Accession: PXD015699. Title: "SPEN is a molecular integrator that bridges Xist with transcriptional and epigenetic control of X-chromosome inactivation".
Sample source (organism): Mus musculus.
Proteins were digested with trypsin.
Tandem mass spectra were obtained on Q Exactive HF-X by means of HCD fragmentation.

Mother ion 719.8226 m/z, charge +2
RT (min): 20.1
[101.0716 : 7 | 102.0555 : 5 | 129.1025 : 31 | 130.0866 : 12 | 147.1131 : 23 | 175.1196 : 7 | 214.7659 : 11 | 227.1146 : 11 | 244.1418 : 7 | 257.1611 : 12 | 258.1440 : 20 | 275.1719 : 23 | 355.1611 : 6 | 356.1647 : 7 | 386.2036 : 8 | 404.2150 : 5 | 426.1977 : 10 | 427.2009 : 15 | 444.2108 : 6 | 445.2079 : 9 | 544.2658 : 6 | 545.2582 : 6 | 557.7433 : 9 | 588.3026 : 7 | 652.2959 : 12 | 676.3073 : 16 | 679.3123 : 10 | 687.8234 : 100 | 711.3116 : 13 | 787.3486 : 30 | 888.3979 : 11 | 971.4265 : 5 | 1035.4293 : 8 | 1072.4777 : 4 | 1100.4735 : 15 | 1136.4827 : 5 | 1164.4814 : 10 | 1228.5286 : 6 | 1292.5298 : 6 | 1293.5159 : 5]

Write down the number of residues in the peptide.
Residue count: 11.

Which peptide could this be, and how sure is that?
#1 SRWNQDTM[+15.9949]EQK (0.99)

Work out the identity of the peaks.
mz,ion
687.8234,p-CH4SO(2+)
129.1025,y1-H2O
787.3486,b6
147.1131,y1
275.1719,y2
258.1440,y2-NH3
676.3073,y10(2+)
1100.4735,b9-CH4SO
711.3116,p-NH3(2+)
257.1611,y2-H2O
130.0866,y1-NH3
652.2959,y5
227.1146,b2-NH3
888.3979,b7
1164.4814,b9
1035.4293,b8
386.2036,y3-H2O
588.3026,y5-CH4SO
101.0716,immonium Q
244.1418,b2
1292.5298,b10
1228.5286,b10-CH4SO
544.2658,b4
404.2150,y3
1136.4827,a9
102.0555,immonium E

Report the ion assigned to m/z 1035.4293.
m/z 1035.4293 corresponds to b8, i.e. the first 8 residues (SRWNQDTM), charge 1+.

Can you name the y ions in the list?
y1, y2, y3, y5 and y10.

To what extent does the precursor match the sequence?
Taking 719.8226 as the calculated m/z, the error equals 0.0 ppm.